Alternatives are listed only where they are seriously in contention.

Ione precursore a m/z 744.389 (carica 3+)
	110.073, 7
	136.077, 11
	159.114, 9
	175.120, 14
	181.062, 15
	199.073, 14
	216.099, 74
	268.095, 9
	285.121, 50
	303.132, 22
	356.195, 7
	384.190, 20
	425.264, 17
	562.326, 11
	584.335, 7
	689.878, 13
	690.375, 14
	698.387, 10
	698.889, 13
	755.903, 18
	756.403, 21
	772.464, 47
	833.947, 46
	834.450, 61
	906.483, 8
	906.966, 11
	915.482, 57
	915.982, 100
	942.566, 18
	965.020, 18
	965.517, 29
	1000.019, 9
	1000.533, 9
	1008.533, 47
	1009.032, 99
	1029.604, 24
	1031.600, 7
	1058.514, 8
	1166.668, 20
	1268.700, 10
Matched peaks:
* 175.120 = y1
* 425.264 = y3
* 562.326 = y4
* 772.464 = y6
* 942.566 = y8
* 1029.604 = y9
* 1166.668 = y10
* 698.387 = y12(2+)
* 755.903 = y13(2+)
* 833.947 = y15(2+)
* 915.482 = y16(2+)
* 965.020 = y17(2+)
* 1008.533 = y18(2+)
* 216.099 = b2
* 303.132 = b3
* 689.878 = y12-NH3(2+)
* 906.483 = y16-H2O(2+)
* 906.966 = y16-NH3(2+)
* 1000.019 = y18-NH3(2+)
* 199.073 = b2-NH3
* 285.121 = b3-H2O
* 384.190 = b4-H2O
* 110.073 = immonium H
* 136.077 = immonium Y
* 690.375 = y12-NH3(2+) M+1
* 698.889 = y12(2+) M+1
* 756.403 = y13(2+) M+1
* 834.450 = y15(2+) M+1
* 915.982 = y16(2+) M+1
* 965.517 = y17(2+) M+1
* 1009.032 = y18(2+) M+1
Match: SQSVYGVDQTHSGLPLHHIR (99%)
Mods: none | Molecular formula: C97H151N31O30 | Explained intensity: 92% | Backbone bonds with an ion: 13 of 19 | Protein: CASP8 and FADD-like apoptosis regulator (CFLAR, O15519) | Location: 318-337 | Protein's organism: Homo sapiens | Measured neutral mass: 2230.145 Da

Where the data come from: The biological source of the sample is Homo sapiens. Precursor fragmentation: HCD.